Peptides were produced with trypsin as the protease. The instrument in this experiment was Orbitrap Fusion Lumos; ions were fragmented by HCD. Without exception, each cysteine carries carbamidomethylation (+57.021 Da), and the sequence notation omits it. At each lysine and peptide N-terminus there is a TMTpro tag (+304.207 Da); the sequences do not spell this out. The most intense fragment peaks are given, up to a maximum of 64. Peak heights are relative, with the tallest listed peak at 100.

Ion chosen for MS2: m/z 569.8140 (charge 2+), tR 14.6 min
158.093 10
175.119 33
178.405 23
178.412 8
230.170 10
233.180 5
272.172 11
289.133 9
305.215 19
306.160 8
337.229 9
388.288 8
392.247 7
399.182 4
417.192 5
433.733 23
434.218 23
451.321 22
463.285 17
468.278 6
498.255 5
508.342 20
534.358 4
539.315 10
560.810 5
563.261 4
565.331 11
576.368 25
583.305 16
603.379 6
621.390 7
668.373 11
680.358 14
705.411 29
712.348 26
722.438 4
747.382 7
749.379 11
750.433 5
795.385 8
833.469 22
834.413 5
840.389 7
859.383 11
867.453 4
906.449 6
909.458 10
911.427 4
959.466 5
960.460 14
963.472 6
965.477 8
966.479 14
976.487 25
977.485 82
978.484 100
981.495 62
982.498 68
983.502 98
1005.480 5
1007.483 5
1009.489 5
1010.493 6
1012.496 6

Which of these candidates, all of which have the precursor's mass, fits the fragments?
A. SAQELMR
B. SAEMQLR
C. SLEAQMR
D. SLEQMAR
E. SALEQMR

E.

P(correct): 0.99
Peak annotations: 175.119 y1; 306.160 y2; 434.218 y3; 563.261 y4; 747.382 y6; 392.247 b1; 463.285 b2; 576.368 b3; 705.411 b4; 833.469 b5; 158.093 y1-NH3; 289.133 y2-NH3; 417.192 y3-NH3; 560.810 precursor-H2O++; 305.215 tag ion